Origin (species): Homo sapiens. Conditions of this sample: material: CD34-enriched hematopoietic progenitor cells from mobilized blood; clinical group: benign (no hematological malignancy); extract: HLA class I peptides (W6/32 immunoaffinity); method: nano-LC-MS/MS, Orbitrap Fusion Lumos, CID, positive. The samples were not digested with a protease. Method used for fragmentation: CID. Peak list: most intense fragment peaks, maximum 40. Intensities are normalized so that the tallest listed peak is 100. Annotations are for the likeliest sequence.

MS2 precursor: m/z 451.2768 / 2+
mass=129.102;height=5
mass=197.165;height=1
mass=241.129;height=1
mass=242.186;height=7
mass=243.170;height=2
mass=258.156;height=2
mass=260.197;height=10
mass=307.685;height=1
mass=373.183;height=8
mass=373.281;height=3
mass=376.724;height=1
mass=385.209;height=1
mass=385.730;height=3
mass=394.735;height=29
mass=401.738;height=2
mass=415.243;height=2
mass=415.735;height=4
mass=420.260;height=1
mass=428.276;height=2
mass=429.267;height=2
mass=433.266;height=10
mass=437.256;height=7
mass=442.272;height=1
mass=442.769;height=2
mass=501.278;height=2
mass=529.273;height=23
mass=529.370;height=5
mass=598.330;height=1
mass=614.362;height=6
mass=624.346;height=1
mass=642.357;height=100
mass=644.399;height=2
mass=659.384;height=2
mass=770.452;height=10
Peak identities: 260.197: y2 +KL, 373.281: y3 +L, 529.370: y5 +GV, 644.399: y6 +D, 258.156: b2 +TR, 373.183: b3 +D, 529.273: b5 +GV, 642.357: b6 +L, 770.452: b7 +K, 385.730: b7^2, 242.186: y2-H2O, 243.170: y2-NH3, 241.129: b2-NH3, 624.346: b6-H2O, 376.724: b7-H2O^2, 501.278: a5, 614.362: a6, 442.272: parent-H2O^2, 385.209: internal DGVL
Best match: TRDGVLKL
Posterior probability: 99%
PTMs: none
Formula: C39H72N12O12
Theoretical neutral mass: 900.5393 Da
Explained intensity: 73%
Bonds covered: 5 of 7
Observed mass: 900.539 Da